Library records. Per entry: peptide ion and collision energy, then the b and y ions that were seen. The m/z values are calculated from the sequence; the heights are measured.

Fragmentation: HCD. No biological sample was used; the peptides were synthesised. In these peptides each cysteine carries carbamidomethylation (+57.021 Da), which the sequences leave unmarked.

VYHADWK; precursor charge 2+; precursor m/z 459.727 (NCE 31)
147.1128; 21.0% <y1>
263.1390; 8.0% <b2>
328.6612; 62.0% <y5 2+>
333.1921; 100.0% <y2>
400.1979; 29.0% <b3>
410.1928; 29.0% <y6 2+>
448.2191; 15.0% <y3>
471.2350; 6.0% <b4>
519.2562; 33.0% <y4>
586.2620; 41.0% <b5>
656.3151; 62.0% <y5>
772.3413; 2.0% <b6>
819.3784; 21.0% <y6>

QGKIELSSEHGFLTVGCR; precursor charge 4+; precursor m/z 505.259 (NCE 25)
168.0784; 1.0% <y2 2+>
175.1190; 3.0% <y1>
196.5892; 5.0% <y3 2+>
246.1234; 12.0% <y4 2+>
296.6472; 7.0% <y5 2+>
335.1496; 5.0% <y2>
335.2001; 2.0% <b6 2+>
378.7162; 1.0% <b7 2+>
389.5315; 3.0% <b11 3+>
392.1711; 100.0% <y3>
427.2664; 1.0% <b4>
438.5543; 5.0% <b12 3+>
476.2490; 2.0% <b13 3+>
491.2395; 55.0% <y4>
509.9316; 4.0% <b14 3+>
523.7637; 4.0% <y9 2+>
556.3090; 3.0% <b5>
583.7936; 5.0% <b11 2+>
592.2872; 37.0% <y5>
630.6561; 9.0% <y17 3+>
631.8010; 6.0% <y11 2+>
657.3279; 24.0% <b12 2+>
675.3170; 22.0% <y12 2+>
705.3712; 34.0% <y6>
713.8699; 25.0% <b13 2+>
731.8590; 8.0% <y13 2+>
764.3937; 15.0% <b14 2+>
796.3803; 2.0% <y14 2+>
852.4396; 2.0% <y7>
852.9223; 2.0% <y15 2+>
909.4611; 5.0% <y8>

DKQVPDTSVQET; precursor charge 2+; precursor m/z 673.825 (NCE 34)
120.0655; 39.0% <y1>
244.1292; 29.0% <b2>
249.1081; 9.0% <y2>
342.1716; 1.0% <b6 2+>
372.1878; 41.0% <b3>
377.1667; 16.0% <y3>
392.6954; 2.0% <b7 2+>
436.2114; 11.0% <b8 2+>
471.2562; 100.0% <b4>
476.2351; 1.0% <y4>
568.3090; 3.0% <b5>
614.2962; 2.0% <b11 2+>
664.3148; 2.0% <y6>
683.3359; 5.0% <b6>
784.3835; 9.0% <b7>
871.4156; 17.0% <b8>
876.3945; 22.0% <y8>
970.4840; 11.0% <b9>
1098.5426; 7.0% <b10>

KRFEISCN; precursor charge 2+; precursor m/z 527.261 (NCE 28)
133.0608; 84.0% <y1>
293.0914; 77.0% <y2>
380.1234; 52.0% <y3>
381.2189; 17.0% <b6 2+>
461.2342; 51.0% <b7 2+>
493.2075; 17.0% <y4>
561.3143; 67.0% <b4>
674.3984; 100.0% <b5>
761.4304; 58.0% <b6>
925.4196; 17.0% <y7>

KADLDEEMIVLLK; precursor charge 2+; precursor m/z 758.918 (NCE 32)
147.1128; 70.0% <y1>
200.1394; 14.3% <b2>
260.1969; 75.7% <y2>
315.1663; 25.7% <b3>
373.2809; 45.7% <y3>
428.2504; 10.0% <b4>
466.7051; 10.0% <b8 2+>
472.3493; 32.8% <y4>
523.2471; 21.4% <b9 2+>
543.2773; 14.3% <b5>
572.7814; 11.4% <b10 2+>
672.3199; 8.6% <b6>
716.4739; 8.6% <y6>
801.3625; 28.6% <b7>
932.4030; 64.3% <b8>
974.5591; 21.4% <y8>
1045.4871; 87.1% <b9>
1089.5861; 44.3% <y9>
1144.5554; 100.0% <b10>
1202.6700; 14.3% <y10>
1257.6395; 47.1% <b11>
1317.6970; 41.4% <y11>
1388.7341; 32.8% <y12>

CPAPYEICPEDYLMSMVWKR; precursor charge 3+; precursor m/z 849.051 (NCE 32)
175.1190; 19.0% <y1>
258.0907; 18.0% <b2>
303.2139; 6.0% <y2>
329.1278; 100.0% <b3>
403.7207; 5.0% <y6 2+>
426.1806; 3.0% <b4>
469.2410; 11.0% <y7 2+>
489.2932; 19.0% <y3>
525.7830; 7.0% <y8 2+>
588.3616; 15.0% <y4>
589.2439; 6.0% <b5>
607.3146; 4.0% <y9 2+>
664.8281; 2.0% <y10 2+>
718.2865; 20.0% <b6>
719.4021; 15.0% <y5>
729.3494; 3.0% <y11 2+>
777.8758; 26.0% <y12 2+>
806.4341; 56.0% <y6>
831.3705; 31.0% <b7>
857.8911; 18.0% <y13 2+>
914.4332; 5.0% <y14 2+>
937.4747; 74.0% <y7>
978.9545; 8.0% <y15 2+>
991.4012; 35.0% <b8>
1050.5587; 25.0% <y8>
1060.4861; 6.0% <y16 2+>
1109.0125; 26.0% <y17 2+>
1144.5310; 5.0% <y18 2+>
1213.6221; 16.0% <y9>
1328.6489; 11.0% <y10>
1332.5236; 13.0% <b11>
1457.6915; 3.0% <y11>
1495.5868; 4.0% <b12>
1554.7444; 20.0% <y12>
1714.7750; 3.0% <y13>

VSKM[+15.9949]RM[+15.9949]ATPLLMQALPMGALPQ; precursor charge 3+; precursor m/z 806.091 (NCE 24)
147.0764; 7.0% <y1>
244.1292; 100.0% <y2>
357.2133; 3.0% <y3>
713.3651; 3.0% <y7>
760.3933; 2.0% <b13 2+>
795.9119; 4.0% <b14 2+>
852.4539; 13.0% <b15 2+>
937.4594; 1.0% <b8>
966.5005; 1.0% <b17 2+>
995.0112; 2.0% <b18 2+>
1030.5298; 13.0% <b19 2+>
1087.0719; 52.0% <b20 2+>
1703.9005; 1.0% <b15>

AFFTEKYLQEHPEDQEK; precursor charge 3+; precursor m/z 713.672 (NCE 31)
147.1128; 16.0% <y1>
219.1128; 42.0% <b2>
276.1554; 6.0% <y2>
366.1812; 10.0% <b3>
373.1718; 7.0% <y6 2+>
404.2140; 12.0% <y3>
441.7012; 10.0% <y7 2+>
467.2289; 5.0% <b4>
519.2409; 10.0% <y4>
570.2518; 2.0% <y9 2+>
596.2715; 2.0% <b5>
626.7938; 7.0% <y10 2+>
648.2835; 7.0% <y5>
697.8406; 9.0% <b11 2+>
708.3255; 23.0% <y11 2+>
745.3363; 100.0% <y6>
772.3730; 25.0% <y12 2+>
836.8943; 17.0% <y13 2+>
868.4017; 8.0% <b14 2+>
882.3952; 16.0% <y7>
887.4298; 36.0% <b7>
932.4310; 3.0% <b15 2+>
960.9523; 31.0% <y15 2+>
996.9523; 2.0% <b16 2+>
1000.5139; 2.0% <b8>
1011.4378; 8.0% <y8>
1128.5724; 3.0% <b9>
1139.4963; 8.0% <y9>
1252.5804; 8.0% <y10>
1257.6150; 9.0% <b10>
1415.6438; 5.0% <y11>

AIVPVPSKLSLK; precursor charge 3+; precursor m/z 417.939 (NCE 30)
147.1128; 5.0% <y1>
185.1284; 63.0% <b2>
260.1969; 1.0% <y2>
284.1969; 5.0% <b3>
347.2289; 5.0% <y3>
386.7500; 61.0% <y7 2+>
436.2842; 6.0% <y8 2+>
460.3130; 4.0% <y4>
484.8106; 24.0% <y9 2+>
534.3448; 17.0% <y10 2+>
588.4079; 2.0% <y5>
675.4399; 5.0% <y6>
772.4927; 100.0% <y7>
871.5612; 7.0% <y8>
968.6139; 5.0% <y9>

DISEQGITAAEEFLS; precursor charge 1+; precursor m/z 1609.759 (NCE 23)
624.2875; 3.0% <y5>
630.2729; 10.0% <b6>
743.3570; 39.0% <b7>
766.3618; 6.0% <y7>
844.4047; 32.0% <b8>
867.4094; 40.0% <y8>
915.4418; 45.0% <b9>
980.4935; 3.0% <y9>
986.4789; 64.0% <b10>
1037.5150; 15.0% <y10>
1115.5215; 45.0% <b11>
1165.5735; 9.0% <y11>
1244.5641; 65.0% <b12>
1381.6482; 8.0% <y13>
1391.6326; 100.0% <b13>
1504.7166; 88.0% <b14>

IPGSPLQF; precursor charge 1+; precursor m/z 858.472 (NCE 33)
166.0863; 8.0% <y1>
211.1441; 43.0% <b2>
294.1448; 62.0% <y2>
355.1976; 24.0% <b4>
452.2504; 33.0% <b5>
504.2816; 99.0% <y4>
565.3344; 19.0% <b6>
693.3930; 31.0% <b7>
745.3879; 100.0% <y7>

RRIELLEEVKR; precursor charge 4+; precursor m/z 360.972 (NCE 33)
157.1084; 5.0% <b2 2+>
175.1190; 57.0% <y1>
201.6448; 18.0% <y3 2+>
213.6504; 1.0% <b3 2+>
278.1717; 100.0% <b4 2+>
296.1834; 3.0% <y7 3+>
303.2139; 69.0% <y2>
313.2095; 2.0% <b2>
330.6874; 1.0% <y5 2+>
334.7137; 51.0% <b5 2+>
387.2294; 2.0% <y6 2+>
391.2558; 53.0% <b6 2+>
402.2823; 31.0% <y3>
426.2935; 1.0% <b3>
455.7771; 70.0% <b7 2+>
520.2984; 24.0% <b8 2+>
531.3250; 22.0% <y4>
555.3362; 3.0% <b4>
660.3675; 12.0% <y5>
668.4202; 7.0% <b5>
773.4516; 3.0% <y6>
781.5043; 2.0% <b6>
910.5469; 2.0% <b7>

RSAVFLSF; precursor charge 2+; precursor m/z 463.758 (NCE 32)
166.0863; 87.0% <y1>
253.1183; 60.0% <y2>
315.1775; 4.0% <b3>
381.2189; 2.0% <b7 2+>
414.2459; 34.0% <b4>
561.3143; 100.0% <b5>
674.3984; 64.0% <b6>
761.4304; 28.0% <b7>